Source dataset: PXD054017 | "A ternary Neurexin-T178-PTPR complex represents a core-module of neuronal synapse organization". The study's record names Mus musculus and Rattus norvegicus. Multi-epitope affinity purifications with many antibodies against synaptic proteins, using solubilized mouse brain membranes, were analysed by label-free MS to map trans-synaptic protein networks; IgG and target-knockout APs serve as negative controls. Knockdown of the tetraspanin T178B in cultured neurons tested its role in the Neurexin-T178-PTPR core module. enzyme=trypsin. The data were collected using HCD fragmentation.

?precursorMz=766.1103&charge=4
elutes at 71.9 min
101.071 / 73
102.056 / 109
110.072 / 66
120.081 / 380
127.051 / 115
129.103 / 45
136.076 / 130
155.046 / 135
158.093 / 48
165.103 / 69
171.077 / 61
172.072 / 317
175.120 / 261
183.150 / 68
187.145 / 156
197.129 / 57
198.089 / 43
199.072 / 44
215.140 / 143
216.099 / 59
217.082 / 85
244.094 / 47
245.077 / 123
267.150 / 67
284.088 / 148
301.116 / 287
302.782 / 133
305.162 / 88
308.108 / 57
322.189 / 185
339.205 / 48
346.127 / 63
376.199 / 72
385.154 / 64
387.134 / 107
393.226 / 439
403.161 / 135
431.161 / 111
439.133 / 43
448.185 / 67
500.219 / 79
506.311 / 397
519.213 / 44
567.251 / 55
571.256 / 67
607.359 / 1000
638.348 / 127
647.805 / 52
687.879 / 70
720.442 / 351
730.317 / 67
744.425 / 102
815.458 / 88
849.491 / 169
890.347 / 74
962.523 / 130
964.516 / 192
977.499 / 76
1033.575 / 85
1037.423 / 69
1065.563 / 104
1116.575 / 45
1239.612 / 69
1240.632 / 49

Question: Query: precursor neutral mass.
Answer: M = (m/z − 1.00728) × 4 = 3060.412 Da.

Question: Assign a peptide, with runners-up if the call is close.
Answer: GNEFFC(cam)YDLSHNPIQSSTDEITLAFR, probability 0.99

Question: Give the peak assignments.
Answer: 607.359 (y5), 393.226 (y3), 506.311 (y4), 120.081 (immonium F), 720.442 (y6), 172.072 (b2), 301.116 (b3), 175.120 (y1), 964.516 (y8), 322.189 (y2), 849.491 (y7), 187.145 (int IT-CO), 284.088 (b3-NH3), 215.140 (int IT), 155.046 (b2-NH3), 136.076 (immonium Y), 245.077 (int DE), 431.161 (b4-NH3), 102.056 (immonium E), 1065.563 (y9), 305.162 (y2-NH3), 217.082 (int TD), 101.071 (immonium Q), 376.199 (y3-NH3), 448.185 (b4), 110.072 (immonium H), 346.127 (int TDE), 216.099 (int QS), 308.108 (int FC(cam)), 197.129 (int IT-H2O), 339.205 (int PIQ), 158.093 (y1-NH3), 244.094 (int NE), 199.072 (int TD-H2O), 198.089 (int QS-H2O), 439.133 (int C(cam)YD)

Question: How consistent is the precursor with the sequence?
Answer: The mass error is +6.4 ppm, as the calculated m/z is 766.1054.